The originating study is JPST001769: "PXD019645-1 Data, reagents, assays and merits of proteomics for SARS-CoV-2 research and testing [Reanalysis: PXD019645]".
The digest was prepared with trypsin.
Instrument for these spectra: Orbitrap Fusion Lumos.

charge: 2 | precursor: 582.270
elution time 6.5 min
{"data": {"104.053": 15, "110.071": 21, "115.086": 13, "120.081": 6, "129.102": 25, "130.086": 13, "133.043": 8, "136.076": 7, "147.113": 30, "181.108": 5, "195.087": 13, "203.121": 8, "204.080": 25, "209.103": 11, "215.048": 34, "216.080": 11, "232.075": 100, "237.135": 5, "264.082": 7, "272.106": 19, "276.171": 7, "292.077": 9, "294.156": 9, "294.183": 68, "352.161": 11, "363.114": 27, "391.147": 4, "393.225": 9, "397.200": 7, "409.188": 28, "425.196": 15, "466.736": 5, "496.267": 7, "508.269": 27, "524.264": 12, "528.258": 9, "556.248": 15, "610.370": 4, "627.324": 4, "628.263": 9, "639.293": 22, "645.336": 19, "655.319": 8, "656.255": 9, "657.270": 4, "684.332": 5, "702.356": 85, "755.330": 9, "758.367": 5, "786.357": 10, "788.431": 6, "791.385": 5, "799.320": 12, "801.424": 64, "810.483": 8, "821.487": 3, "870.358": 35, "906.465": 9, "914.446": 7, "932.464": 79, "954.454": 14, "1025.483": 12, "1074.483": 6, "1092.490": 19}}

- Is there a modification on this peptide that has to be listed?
  Yes; carbamidomethylation on C2.

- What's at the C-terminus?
  K, that is, lysine.

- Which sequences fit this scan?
  AC(+57.02)MVGHVDFK
ID confidence: very strong

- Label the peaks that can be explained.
  104.053 immonium M, 110.071 immonium H, 120.081 immonium F, 129.102 y1-H2O, 130.086 y1-NH3, 133.043 immonium C(cam), 147.113 y1, 195.087 internal-GH, 204.080 a2, 232.075 b2, 237.135 internal-HV, 264.082 internal-C(+57.02)M-CO, 276.171 y2-H2O, 292.077 internal-C(+57.02)M, 294.156 internal-VGH, 294.183 y2, 352.161 internal-HVD, 363.114 b3, 391.147 internal-C(+57.02)MV, 393.225 internal-VGHV, 425.196 internal-MVGH, 466.736 y8^2+, 627.324 y5-H2O, 645.336 y5, 702.356 y6, 755.330 b7, 801.424 y7, 870.358 b8, 914.446 y8-H2O, 932.464 y8, 1074.483 y9-H2O, 1092.490 y9

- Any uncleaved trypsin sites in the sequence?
  Missed cleavages: none.